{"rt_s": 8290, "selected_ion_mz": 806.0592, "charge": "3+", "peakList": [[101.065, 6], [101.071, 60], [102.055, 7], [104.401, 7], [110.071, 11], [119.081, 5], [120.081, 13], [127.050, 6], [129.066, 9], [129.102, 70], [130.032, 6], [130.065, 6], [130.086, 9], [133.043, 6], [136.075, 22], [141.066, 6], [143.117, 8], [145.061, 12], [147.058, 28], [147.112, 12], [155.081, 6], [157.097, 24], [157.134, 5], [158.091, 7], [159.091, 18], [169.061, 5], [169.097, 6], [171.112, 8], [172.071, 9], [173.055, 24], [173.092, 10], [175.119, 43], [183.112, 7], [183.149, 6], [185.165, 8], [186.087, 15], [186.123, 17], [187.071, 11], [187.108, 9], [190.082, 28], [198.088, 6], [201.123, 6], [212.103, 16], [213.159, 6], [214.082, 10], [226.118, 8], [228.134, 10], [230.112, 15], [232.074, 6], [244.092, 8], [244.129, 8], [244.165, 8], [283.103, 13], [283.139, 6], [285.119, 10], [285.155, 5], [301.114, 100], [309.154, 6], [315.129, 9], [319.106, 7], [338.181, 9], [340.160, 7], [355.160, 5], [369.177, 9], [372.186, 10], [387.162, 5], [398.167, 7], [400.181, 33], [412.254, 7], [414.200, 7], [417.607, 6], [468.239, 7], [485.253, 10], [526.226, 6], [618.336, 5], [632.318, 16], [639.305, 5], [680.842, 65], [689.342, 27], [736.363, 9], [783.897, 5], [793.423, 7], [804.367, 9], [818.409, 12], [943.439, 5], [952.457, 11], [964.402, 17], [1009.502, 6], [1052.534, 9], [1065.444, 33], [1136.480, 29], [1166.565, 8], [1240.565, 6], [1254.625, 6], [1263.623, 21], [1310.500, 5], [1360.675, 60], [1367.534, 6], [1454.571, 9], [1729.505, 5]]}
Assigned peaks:
175.12	y1
618.34	y5
818.41	y7
1052.53	y9
1166.57	y11
1263.62	y12
632.32	y12^2
1360.68	y13
680.84	y13^2
952.46	y19^2
173.06	b2
301.11	b3
400.18	b4
158.09	y1-17
736.36	y14-17^2
943.44	y19-18^2
283.10	b3-18
145.06	a2
372.19	a4
212.10	PGG internal
230.11	GAT internal
244.09	GEG internal
285.16	GQV internal
309.15	PPGG internal
315.13	GEGA internal
101.07	immonium Q
102.06	immonium E
110.07	immonium H
133.04	immonium C(cam)
Best match: DGQVLGEGATQPPGGPHAEVC(+57.02)ALR
ID confidence: 0.90
Modified residues: carbamidomethylation on C21 | Precursor mass error: -1.8 ppm | Matched intensity: 44% | Bonds covered: 11 of 23 | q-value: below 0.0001 | From protein: Riboflavin biosynthesis protein RibD (ribD, A0ABR4RJF1) | Position in protein: 40-63 | Species: Bordetella bronchiseptica | Precursor neutral mass: 2415.156 Da | Stretches of unproven order: D1-G2, G6-Q11, P16-H17, A18-E19, V20-L23

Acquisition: The sample material stems from Bordetella bronchiseptica. Sample details: material: cells; medium: Stainer-Scholte medium. Proteins were subjected to digestion with trypsin. The measurements were made on Q Exactive.